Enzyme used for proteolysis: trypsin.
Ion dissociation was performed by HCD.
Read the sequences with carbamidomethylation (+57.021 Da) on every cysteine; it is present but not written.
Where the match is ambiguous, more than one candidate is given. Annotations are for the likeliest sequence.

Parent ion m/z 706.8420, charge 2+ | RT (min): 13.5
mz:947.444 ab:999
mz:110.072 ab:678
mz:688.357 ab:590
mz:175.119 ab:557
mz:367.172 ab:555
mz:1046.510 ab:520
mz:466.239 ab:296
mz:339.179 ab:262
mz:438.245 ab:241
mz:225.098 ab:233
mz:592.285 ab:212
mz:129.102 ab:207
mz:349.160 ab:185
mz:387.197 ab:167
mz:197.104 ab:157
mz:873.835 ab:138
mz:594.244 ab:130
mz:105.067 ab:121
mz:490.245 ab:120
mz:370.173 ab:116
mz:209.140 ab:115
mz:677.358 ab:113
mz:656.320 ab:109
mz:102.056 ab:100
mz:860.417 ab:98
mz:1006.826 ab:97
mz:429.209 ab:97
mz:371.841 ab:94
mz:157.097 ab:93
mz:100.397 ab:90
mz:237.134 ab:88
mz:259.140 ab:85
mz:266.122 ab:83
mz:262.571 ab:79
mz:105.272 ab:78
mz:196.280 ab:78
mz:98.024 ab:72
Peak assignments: 175.119 -> y(1) +R, 387.197 -> y(3) +PD, 688.357 -> y(6) +SLT, 860.417 -> y(8) +GD, 947.444 -> y(9) +S, 1046.510 -> y(10) +V, 592.285 -> y(11)(2+) +H, 367.172 -> b(4), 466.239 -> b(5) +V, 370.173 -> y(3)-17, 349.160 -> b(4)-18, 339.179 -> a(4), 438.245 -> a(5), 197.104 -> internal SH-28, 209.140 -> internal HV-28, 225.098 -> internal SH, 237.134 -> internal HV, 110.072 -> imm(H)
Call: AASHVSGDSLTPDR (0.99)
Modified residues: none; Molecular formula: C57H93N19O23; Calculated monoisotopic mass: 1411.6692 Da; Precursor mass error: +0.2 ppm; Cleavages seen: 7 of 13; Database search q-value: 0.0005; Measured neutral mass: 1411.669 Da; Residues the ladder does not order: A1-S3, G7-D8, S9-T11, P12-D13